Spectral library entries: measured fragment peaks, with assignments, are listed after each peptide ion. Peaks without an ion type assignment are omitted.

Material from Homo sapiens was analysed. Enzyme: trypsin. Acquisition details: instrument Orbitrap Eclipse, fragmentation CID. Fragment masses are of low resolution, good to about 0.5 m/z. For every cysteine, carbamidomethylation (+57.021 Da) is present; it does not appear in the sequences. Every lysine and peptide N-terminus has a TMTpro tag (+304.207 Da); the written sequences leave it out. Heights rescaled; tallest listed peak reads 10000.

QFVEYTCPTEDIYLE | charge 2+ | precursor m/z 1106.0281
1232.59(10000) = b7
1072.52(6468) = b6
1233.57(5935) = b7 isotope
979.43(5796) = y8
1073.61(4088) = b6 isotope
1139.46(3474) = y9
980.41(3451) = y8 isotope
1788.90(3402) = b12 isotope
1787.87(3040) = b12
808.49(2335) = b4
971.56(2063) = b5
1559.77(1866) = b10
679.42(1644) = b3
1140.53(1501) = y9 isotope
1403.62(1491) = y11
809.49(1490) = b4 isotope
1532.62(1358) = y12
Probability: 0.99

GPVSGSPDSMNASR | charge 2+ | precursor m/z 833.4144
665.26(10000) = y6
1001.45(7370) = b8
789.37(5498) = b6
824.49(3783) = precursor-H2O++
1304.48(3285) = y13
1108.37(3268) = y11
877.32(2379) = y8
1021.38(2296) = y10
1002.53(2211) = b8 isotope
645.35(1892) = b4
558.27(1755) = b3
666.33(1681) = y6 isotope
790.40(1586) = b6 isotope
362.17(1538) = b1
1305.49(1277) = y13 isotope
1109.34(1087) = y11 isotope
771.30(1062) = b6-H2O
530.37(955) = a3
761.40(913) = a6
Probability: 0.99